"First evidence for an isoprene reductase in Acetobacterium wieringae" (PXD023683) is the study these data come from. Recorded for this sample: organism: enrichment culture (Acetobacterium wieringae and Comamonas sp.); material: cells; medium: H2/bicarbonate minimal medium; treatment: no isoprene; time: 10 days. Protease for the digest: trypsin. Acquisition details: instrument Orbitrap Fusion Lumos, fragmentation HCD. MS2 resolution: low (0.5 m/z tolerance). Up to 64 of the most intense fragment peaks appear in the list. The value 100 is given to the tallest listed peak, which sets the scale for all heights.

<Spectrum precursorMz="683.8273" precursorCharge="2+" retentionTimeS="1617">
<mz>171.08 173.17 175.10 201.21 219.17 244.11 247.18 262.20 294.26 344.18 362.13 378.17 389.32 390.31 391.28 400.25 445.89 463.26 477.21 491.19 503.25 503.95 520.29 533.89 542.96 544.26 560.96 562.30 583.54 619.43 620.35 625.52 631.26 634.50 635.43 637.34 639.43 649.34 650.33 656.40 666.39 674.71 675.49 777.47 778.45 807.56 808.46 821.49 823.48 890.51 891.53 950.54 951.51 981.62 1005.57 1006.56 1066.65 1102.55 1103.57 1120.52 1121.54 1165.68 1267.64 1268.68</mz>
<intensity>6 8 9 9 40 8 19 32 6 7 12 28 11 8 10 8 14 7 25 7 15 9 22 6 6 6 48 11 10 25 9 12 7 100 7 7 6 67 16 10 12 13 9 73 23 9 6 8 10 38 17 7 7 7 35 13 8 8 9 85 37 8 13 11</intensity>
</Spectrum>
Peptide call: VFDDLKEEESR, probability 99%
Chemical formula: C58H91N15O23; Explained intensity: 75%; Bonds covered: 10 of 10
Ion assignments: 175.10 y1, 262.20 y2, 391.28 y3, 520.29 y4, 649.34 y5, 777.47 y6, 389.32 y6++, 890.51 y7, 445.89 y7++, 1005.57 y8, 1120.52 y9, 560.96 y9++, 1267.64 y10, 634.50 y10++, 247.18 b2, 362.13 b3, 477.21 b4, 244.11 y2-H2O, 631.26 y5-H2O, 1102.55 y9-H2O, 1103.57 y9-NH3, 625.52 y10-H2O++, 344.18 b3-H2O, 219.17 a2, 562.30 a5, 503.25 y4-NH3 or y8++, 674.71 precursor-H2O++, 650.33 y5 iso1, 778.45 y6 iso1, 891.53 y7 iso1, 1006.56 y8 iso1, 1121.54 y9 iso1, 1268.68 y10 iso1